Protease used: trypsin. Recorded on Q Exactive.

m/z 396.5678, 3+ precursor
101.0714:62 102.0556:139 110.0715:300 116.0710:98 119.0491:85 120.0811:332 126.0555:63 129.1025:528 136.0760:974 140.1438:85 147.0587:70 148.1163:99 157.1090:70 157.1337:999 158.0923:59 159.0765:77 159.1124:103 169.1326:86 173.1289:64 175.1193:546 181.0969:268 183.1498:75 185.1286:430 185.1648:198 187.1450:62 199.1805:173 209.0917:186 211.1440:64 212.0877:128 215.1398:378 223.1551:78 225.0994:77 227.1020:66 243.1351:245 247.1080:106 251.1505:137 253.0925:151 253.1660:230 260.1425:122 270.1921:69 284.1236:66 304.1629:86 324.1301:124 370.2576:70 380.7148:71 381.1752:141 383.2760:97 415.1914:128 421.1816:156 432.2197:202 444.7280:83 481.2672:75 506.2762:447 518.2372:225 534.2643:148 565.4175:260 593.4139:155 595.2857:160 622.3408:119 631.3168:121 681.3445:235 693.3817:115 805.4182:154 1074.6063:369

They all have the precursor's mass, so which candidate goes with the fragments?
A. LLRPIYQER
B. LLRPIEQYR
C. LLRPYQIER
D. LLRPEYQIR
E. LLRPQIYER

(A)

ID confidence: very high, 99%
Assigned peaks: 175.1193 -> y1 +R; 304.1629 -> y2 +E; 432.2197 -> y3 +Q; 595.2857 -> y4 +Y; 805.4182 -> y6 +PI; 481.2672 -> y7++ +R; 1074.6063 -> y8 +L; 383.2760 -> b3 +LLR; 593.4139 -> b5 +PI; 157.1090 -> y1-H2O; 158.0923 -> y1-NH3; 415.1914 -> y3-NH3; 199.1805 -> a2; 565.4175 -> a5; 101.0714 -> Imm-Q; 102.0556 -> Imm-E; 136.0760 -> Imm-Y